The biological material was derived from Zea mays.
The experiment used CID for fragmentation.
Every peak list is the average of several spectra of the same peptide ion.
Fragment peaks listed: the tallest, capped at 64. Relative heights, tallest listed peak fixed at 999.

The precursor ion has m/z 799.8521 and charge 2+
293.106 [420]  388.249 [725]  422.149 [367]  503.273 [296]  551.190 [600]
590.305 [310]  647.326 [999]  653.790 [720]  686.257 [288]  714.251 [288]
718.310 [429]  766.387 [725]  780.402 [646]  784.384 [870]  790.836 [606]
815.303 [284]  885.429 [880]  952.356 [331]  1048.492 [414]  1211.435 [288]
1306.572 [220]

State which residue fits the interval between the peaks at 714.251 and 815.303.
The gap comes to 101.052. The residue that fits is threonine (T), residue mass 101.048.

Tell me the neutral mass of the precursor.
Applying (m/z − 1.00728) × 2 yields 1597.690 Da.

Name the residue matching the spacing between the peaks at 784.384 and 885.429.
They sit 101.045 apart, and that matches threonine (T) (residue mass 101.048).

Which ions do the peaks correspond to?
388.249 y4
503.273 y5
590.305 y6
647.326 y7
784.384 y8
885.429 y9
1048.492 y10
1306.572 y12
653.790 y12^2
718.310 y13^2
293.106 b2
422.149 b3
551.190 b4
714.251 b5
815.303 b6
952.356 b7
1211.435 b10
686.257 a5
790.836 parent-18^2

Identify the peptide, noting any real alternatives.
  YEEEYTHGSN(deam)AGLK, probability 99%

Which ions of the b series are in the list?
b2, b3, b4, b5, b6, b7 and b10.

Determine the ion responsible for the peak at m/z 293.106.
m/z 293.106 is identified as b2, representing the first 2 residues (YE), charge 1+.